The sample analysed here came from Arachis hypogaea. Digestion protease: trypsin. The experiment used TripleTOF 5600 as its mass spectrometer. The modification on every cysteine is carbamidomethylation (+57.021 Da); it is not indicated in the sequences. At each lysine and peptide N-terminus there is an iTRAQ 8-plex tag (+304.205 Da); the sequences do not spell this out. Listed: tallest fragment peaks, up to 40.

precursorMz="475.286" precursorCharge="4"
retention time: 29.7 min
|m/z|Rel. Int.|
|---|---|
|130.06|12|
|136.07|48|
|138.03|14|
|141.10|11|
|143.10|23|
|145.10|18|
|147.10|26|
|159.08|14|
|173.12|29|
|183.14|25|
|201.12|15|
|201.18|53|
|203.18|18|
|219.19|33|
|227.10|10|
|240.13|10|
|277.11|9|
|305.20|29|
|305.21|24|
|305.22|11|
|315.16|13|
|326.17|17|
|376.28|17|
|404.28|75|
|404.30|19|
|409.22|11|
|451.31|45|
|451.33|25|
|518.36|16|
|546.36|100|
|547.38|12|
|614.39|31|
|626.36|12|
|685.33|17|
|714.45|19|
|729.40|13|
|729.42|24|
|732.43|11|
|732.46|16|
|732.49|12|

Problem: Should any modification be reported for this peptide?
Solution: No, none to report.

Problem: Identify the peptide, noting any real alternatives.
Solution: VAAVSLNPIDYK, probability 99%

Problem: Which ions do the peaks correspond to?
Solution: 315.16 int SLN, 326.17 int PID, 376.28 a1, 404.28 b1, 451.31 y1, 518.36 a3, 546.36 b3, 614.39 y2, 714.45 b5-H2O, 729.40 y3, 732.46 b5